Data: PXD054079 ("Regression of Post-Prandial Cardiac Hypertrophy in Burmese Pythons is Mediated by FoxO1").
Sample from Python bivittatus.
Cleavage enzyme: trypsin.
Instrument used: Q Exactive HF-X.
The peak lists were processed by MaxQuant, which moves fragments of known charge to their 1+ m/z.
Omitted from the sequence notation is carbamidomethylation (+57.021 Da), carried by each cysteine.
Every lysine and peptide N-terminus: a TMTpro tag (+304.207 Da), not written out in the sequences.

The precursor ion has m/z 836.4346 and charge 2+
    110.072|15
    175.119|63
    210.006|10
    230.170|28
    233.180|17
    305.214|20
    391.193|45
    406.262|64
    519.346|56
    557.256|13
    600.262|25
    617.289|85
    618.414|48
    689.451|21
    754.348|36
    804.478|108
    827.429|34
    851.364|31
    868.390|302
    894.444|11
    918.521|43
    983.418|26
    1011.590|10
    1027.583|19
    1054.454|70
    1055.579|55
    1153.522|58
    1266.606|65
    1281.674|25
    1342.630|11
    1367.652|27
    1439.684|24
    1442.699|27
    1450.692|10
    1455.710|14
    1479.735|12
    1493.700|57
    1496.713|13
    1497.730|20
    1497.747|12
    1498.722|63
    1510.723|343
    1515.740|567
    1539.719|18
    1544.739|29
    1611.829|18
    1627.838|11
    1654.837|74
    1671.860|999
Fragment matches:
* 175.119 = y1
* 391.193 = y3
* 617.289 = y5
* 754.348 = y6
* 868.390 = y7
* 983.418 = y8
* 1054.454 = y9
* 1153.522 = y10
* 1266.606 = y11
* 406.262 = b1
* 519.346 = b2
* 618.414 = b3
* 689.451 = b4
* 804.478 = b5
* 918.521 = b6
* 1055.579 = b7
* 1281.674 = b9
* 1497.747 = b11
* 600.262 = y5-NH3
* 851.364 = y7-NH3
* 1479.735 = b11-H2O
* 1027.583 = a7
* 827.429 = prec-H2O^2
* 1671.860 = prec
* 110.072 = immonium H
* 305.214 = intact tag
Peptide: TLVADNHPESER
Confidence: 0.99
Competing matches: none close
PTMs: only the fixed ones
Formula: C64[13C]7H115N19[15N]2O25
Calculated monoisotopic mass: 1670.8549 Da
Precursor mass error: -0.1 ppm
Explained intensity: 62%
Backbone bonds with an ion: 9 of 11
Source protein: Spectrin beta chain (LOC103066834, A0A9F2N7W4)
Position in protein: 1656-1667
Species: Python bivittatus
Observed mass: 1670.855 Da